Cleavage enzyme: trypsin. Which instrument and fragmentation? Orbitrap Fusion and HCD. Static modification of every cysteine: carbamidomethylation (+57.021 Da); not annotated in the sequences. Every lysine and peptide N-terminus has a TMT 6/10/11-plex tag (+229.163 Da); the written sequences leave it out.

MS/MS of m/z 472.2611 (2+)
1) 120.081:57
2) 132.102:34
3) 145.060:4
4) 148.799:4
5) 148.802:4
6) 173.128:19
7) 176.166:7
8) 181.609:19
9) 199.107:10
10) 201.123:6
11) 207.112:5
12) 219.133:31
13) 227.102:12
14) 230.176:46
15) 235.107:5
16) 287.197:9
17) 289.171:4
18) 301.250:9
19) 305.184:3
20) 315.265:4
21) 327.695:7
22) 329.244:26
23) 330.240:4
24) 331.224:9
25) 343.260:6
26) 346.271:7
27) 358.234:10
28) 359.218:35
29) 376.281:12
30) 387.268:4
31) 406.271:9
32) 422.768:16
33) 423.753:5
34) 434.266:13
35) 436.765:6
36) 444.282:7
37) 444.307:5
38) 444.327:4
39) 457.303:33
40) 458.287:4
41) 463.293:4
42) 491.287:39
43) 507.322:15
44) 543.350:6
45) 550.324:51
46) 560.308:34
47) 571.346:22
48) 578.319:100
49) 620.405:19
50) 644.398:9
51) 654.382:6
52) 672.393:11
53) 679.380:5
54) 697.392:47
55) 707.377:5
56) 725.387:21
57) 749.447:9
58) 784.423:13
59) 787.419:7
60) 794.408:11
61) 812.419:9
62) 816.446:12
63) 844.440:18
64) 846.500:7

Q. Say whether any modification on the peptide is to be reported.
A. Modifications to report: none.

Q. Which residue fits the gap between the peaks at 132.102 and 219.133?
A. That is a gap of 87.031, so it matches serine (S) (residue mass 87.032).

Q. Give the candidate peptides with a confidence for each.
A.
#1 GFGSFSL	secure

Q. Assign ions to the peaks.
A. y1 132.102, y2 219.133, b1 287.197, b2 434.266, b3 491.287, b4 578.319, b5 725.387, b6 812.419, y2-H2O 201.123, b4-H2O 560.308, b5-H2O 707.377, b6-H2O 794.408, a2 406.271, a3 463.293, a4 550.324, a5 697.392, a6 784.423, imm. F 120.081

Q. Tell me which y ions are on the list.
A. y1 and y2.

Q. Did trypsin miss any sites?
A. None present.

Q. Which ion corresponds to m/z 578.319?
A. The peak at m/z 578.319 comes from b4, that is, the first 4 residues (GFGS), charge 1+.

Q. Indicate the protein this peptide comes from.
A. Integration host factor subunit beta (ihfB, P0A6Y3), residues 47 to 53.